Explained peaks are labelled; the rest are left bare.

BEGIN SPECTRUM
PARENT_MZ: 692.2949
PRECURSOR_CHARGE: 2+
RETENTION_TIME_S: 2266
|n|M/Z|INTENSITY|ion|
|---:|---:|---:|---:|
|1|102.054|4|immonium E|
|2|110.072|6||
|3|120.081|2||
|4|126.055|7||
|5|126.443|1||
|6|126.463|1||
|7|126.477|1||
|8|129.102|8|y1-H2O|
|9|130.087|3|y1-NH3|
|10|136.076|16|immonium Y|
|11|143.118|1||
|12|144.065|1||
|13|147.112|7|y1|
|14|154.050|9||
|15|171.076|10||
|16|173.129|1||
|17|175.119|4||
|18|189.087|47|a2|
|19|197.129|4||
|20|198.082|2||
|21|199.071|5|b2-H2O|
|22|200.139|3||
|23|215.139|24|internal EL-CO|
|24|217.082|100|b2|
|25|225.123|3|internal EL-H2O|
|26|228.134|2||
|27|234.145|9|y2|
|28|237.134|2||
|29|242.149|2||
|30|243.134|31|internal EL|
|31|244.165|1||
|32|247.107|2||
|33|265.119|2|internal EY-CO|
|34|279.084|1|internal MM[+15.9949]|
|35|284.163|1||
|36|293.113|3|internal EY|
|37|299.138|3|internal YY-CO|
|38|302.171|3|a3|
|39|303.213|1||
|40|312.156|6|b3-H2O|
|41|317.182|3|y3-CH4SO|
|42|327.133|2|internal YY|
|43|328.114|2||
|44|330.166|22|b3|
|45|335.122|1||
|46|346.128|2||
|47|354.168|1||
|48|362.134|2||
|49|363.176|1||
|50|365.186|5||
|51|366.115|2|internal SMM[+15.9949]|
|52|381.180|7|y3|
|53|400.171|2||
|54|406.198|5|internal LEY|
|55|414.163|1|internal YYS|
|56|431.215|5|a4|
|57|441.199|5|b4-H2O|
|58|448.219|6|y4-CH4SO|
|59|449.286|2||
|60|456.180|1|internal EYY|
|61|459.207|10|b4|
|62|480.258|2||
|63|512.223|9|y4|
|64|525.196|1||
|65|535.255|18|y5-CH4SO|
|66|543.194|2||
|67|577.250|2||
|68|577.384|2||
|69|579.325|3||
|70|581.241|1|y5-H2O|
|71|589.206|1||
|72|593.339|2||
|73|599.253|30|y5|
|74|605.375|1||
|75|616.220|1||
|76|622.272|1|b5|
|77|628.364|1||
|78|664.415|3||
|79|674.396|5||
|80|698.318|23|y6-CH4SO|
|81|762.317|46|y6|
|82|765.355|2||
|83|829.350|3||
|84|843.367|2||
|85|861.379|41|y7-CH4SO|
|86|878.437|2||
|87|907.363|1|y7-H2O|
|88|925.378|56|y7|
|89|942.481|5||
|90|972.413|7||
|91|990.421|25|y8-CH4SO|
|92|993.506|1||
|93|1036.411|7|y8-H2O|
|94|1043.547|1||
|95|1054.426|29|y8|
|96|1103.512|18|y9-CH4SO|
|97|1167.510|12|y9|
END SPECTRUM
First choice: SELEYYSMM[+15.9949]SK [tentative]; else SELEYYSM[+15.9949]MSK [doubtful]
Protein match: Ribosomal protein eL8/eL30/eS12/Gadd45 domain-containing protein (SMACR_05515, A0A8S8ZXR1)
Protein positions: 57-67
Neutral mass: 1382.575 Da

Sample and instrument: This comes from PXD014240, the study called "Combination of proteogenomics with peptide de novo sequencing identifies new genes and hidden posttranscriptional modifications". Sample source (organism): Sordaria macrospora. Sample details: strain: R19027 (wild type); genotype: wild type; genome: PRJNA391581; material: mycelium; time: 7 days; medium: BMM liquid medium; method: trypsin digestion, pH 8. Digestion protease: trypsin.